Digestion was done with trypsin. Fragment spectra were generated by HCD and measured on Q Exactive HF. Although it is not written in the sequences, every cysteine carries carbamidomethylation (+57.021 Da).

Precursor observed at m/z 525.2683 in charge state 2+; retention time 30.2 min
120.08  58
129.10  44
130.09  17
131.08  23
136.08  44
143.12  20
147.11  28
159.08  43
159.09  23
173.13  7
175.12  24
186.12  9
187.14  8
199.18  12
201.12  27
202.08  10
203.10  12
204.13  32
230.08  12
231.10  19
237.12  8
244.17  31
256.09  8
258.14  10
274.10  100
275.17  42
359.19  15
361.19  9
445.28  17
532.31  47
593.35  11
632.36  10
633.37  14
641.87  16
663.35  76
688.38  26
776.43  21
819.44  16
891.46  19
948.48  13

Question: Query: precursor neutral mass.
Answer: The m/z less the proton mass (1.00728), all multiplied by 2, is 1048.522 Da.

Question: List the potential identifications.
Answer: TGDIMSGIAGK
Match confidence: very high

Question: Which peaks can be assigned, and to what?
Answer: [(129.10, "y1-H2O"), (130.09, "y1-NH3"), (131.08, "a2"), (147.11, "y1"), (159.08, "b2"), (186.12, "y2-H2O"), (204.13, "y2"), (256.09, "b3-H2O"), (258.14, "y3-NH3"), (274.10, "b3"), (275.17, "y3"), (445.28, "y5"), (532.31, "y6"), (663.35, "y7"), (776.43, "y8"), (891.46, "y9"), (948.48, "y10")]